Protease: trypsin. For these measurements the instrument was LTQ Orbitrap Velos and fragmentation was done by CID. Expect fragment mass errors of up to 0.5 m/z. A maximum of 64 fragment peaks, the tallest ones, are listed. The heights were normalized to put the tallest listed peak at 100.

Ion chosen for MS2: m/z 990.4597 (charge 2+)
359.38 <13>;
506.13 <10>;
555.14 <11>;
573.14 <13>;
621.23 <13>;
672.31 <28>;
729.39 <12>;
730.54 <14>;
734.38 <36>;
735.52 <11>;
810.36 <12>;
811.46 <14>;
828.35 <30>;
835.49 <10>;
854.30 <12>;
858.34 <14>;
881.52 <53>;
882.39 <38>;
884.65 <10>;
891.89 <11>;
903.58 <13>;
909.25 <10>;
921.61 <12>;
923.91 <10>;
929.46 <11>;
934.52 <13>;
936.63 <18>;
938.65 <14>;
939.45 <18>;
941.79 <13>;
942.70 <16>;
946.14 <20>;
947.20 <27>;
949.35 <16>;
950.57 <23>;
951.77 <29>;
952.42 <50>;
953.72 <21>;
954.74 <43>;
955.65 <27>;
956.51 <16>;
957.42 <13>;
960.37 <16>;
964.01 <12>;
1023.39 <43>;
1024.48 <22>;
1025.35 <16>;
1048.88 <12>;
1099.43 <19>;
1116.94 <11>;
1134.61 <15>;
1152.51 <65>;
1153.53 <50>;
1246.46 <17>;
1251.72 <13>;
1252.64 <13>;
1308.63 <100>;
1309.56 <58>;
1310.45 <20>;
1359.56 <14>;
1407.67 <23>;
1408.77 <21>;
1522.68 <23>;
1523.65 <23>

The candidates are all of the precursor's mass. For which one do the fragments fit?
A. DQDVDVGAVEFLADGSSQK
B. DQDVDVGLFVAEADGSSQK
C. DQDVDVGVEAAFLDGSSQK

C
Count of matched b and y ions: 13 for A, 12 for B and 21 for C.

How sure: 99%
Ion assignments: 506.13 = y5; 555.14 = b5-18; 573.14 = b5; 621.23 = y6; 672.31 = b6; 729.39 = b7; 734.38 = y7; 735.52 = y7 isotope; 810.36 = b8-18; 811.46 = y16^2 or b8-17; 828.35 = b8; 881.52 = y8; 882.39 = y8 isotope; 939.45 = b9-18; 952.42 = y9; 1023.39 = y10; 1024.48 = y10 isotope; 1099.43 = b11; 1152.51 = y11; 1153.53 = y11 isotope; 1246.46 = b12; 1251.72 = y12; 1308.63 = y13; 1309.56 = y13 isotope; 1359.56 = b13; 1407.67 = y14; 1408.77 = y14 isotope; 1522.68 = y15; 1523.65 = y15 isotope